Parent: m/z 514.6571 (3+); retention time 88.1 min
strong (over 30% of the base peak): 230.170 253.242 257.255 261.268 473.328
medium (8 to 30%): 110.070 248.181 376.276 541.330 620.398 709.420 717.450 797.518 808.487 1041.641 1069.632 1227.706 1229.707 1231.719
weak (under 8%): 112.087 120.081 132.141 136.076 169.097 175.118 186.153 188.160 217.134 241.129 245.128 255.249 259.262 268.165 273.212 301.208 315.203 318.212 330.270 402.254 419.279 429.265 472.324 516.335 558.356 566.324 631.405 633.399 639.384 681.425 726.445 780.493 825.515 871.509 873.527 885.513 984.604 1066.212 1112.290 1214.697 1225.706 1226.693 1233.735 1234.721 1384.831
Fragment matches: y1 +K(+229.16) = 376.276 | y2 +P = 473.328 | y3 +F = 620.398 | y4 +P = 717.450 | y7 +PAV = 984.604 | b1 +(+229.16)-A = 301.208 | b2 +T = 402.254 | b3 +R = 558.356 | b5 +PA = 726.445 | b6 +V = 825.515 | b8 +PF = 1069.632 | b3-NH3 = 541.330 | b5-NH3 = 709.420 | b6-NH3 = 808.487 | a1 = 273.212 | a6 = 797.518 | a8 = 1041.641 | internal-PAV = 268.165 | R-NH3 immonium = 112.087 | F immonium = 120.081 | tag ion = 230.170
Interpretation: (+229.16)-ATRPAVPFPK(+229.16)
Posterior probability: 0.99
Modifications: a TMT 6/10/11-plex tag on the N-terminus and a TMT 6/10/11-plex tag on K10; Chemical formula: C67[13C]8H122N16[15N]2O16; Monoisotopic mass: 1540.9495 Da; Precursor mass error: -0.0 ppm; Share of listed intensity explained: 40%; Bond coverage: 8 of 9; Organism: Mytilus galloprovincialis; Precursor neutral mass: 1540.949 Da; Order not shown by the fragments: P4-A5

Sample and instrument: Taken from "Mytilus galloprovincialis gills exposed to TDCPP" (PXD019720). Sample from Mytilus galloprovincialis. Sample conditions: run type: fraction series; material: gills; mixed conditions: control, solvent control (acetone) and TDCPP 10 µg/L at 7 and 28 days; extract: high pH reversed-phase peptide fraction; fraction: fraction 8. Digestion of the proteins employed trypsin. Analysis was carried out on LTQ Orbitrap Elite.